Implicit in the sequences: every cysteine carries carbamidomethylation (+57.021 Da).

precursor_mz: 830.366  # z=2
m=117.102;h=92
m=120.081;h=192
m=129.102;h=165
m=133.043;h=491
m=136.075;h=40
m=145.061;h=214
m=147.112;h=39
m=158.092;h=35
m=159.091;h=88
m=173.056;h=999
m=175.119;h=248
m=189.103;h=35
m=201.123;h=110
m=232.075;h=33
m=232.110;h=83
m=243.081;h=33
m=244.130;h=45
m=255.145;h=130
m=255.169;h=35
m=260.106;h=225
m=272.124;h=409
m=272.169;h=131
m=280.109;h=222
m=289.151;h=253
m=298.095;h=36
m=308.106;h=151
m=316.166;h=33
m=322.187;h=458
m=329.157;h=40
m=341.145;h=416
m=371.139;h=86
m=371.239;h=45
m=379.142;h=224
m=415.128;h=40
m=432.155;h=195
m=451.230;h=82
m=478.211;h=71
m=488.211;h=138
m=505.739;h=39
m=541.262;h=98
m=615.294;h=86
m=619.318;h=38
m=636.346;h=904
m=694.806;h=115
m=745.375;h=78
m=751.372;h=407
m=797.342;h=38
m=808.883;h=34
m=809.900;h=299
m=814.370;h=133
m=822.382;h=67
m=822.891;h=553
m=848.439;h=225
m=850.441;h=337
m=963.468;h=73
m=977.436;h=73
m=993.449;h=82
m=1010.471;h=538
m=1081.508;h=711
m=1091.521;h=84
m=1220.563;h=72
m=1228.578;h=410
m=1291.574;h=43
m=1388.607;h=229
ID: [Carbamyl]-EVCFACVDGKEFR, probability 99%
Monoisotopic mass: 1658.7181 Da
Matched intensity: 68%
Backbone bonds with an ion: 11 of 12
Source protein: Clathrin heavy chain 1 (CLTC, Q00610)
Protein positions: 1255-1267
Taxon: Homo sapiens
Measured neutral mass: 1658.717 Da
Residues the ladder does not order: G9-K10
Peak identities: 173.056 (b1), 636.346 (y5), 1081.508 (y9), 1010.471 (y8), 133.043 (imm(C(cam))), 322.187 (y2), 1228.578 (y10), 272.124 (b2), 751.372 (y6), 850.441 (y7), 175.119 (y1), 1388.607 (y11), 260.106 (int(VC)), 379.142 (int(CFA)), 280.109 (int(CF-CO)), 145.061 (a1), 432.155 (b3), 120.081 (imm(F)), 308.106 (int(CF)), 694.806 (y11^2), 541.262 (y9^2), 232.110 (int(VC-CO)), 993.449 (y8-NH3), 451.230 (y3), 478.211 (int(VCFA)), 244.130 (a2), 505.739 (y8^2), 619.318 (y5-NH3), 158.092 (y1-NH3), 232.075 (int(AC))

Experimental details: The sample analysed here came from Homo sapiens. Recorded for this sample: material: lung tissue; clinical group: lung squamous cell carcinoma tumor; method: label-free LC-MS/MS, Q Exactive, basic reversed-phase fractionation; fraction: bRPLC fraction 10. The protein sample was treated with trypsin for digestion. MS2 fragmentation method: HCD.